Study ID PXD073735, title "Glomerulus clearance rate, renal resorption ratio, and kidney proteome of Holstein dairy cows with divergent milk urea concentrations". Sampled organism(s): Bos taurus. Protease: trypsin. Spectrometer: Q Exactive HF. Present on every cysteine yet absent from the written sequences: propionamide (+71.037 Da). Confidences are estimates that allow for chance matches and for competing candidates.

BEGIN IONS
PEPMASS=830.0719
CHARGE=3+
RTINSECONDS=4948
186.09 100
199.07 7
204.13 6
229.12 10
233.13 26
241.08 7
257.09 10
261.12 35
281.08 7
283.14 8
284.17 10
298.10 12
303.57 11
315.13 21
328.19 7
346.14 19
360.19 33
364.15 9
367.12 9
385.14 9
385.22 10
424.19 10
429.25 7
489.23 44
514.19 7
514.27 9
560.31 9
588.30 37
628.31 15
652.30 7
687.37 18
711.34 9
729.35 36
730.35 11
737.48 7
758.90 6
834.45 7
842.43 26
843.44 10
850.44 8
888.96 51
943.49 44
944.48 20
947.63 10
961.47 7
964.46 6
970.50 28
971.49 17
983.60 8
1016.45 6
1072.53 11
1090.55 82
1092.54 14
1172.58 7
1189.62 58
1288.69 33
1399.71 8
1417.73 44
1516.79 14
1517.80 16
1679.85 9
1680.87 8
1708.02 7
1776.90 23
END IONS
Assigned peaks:
284.17,y2
385.22,y3
514.27,y4
628.31,y5
729.35,y6
842.43,y7
943.49,y8
1090.55,y9
1189.62,y10
1288.69,y11
1417.73,y12
1516.79,y13
758.90,y13++
1679.85,y14
1776.90,y15
888.96,y15++
970.50,y16++
186.09,b2
315.13,b3
711.34,y6-H2O
1072.53,y9-H2O
1172.58,y10-NH3
1399.71,y12-H2O
961.47,y16-H2O++
298.10,b3-NH3
385.14,b4-NH3
229.12,int. VE
233.13,int. YP-CO
261.12,int. YP
328.19,int. VEV
346.14,int. ESF-H2O
360.19,int. PYV
364.15,int. ESF
424.19,int. YPY
489.23,int. PYVE
588.30,int. PYVEV
687.37,int. PYVEVV
1517.80,y13 isotope
Possible sequences:
1) GQESFYPYVEVVFTITNETHK | 0.99
Modified residues: none; Molecular formula: C115H166N26O36; Error: -0.8 ppm; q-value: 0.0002; Protein's organism: Bos taurus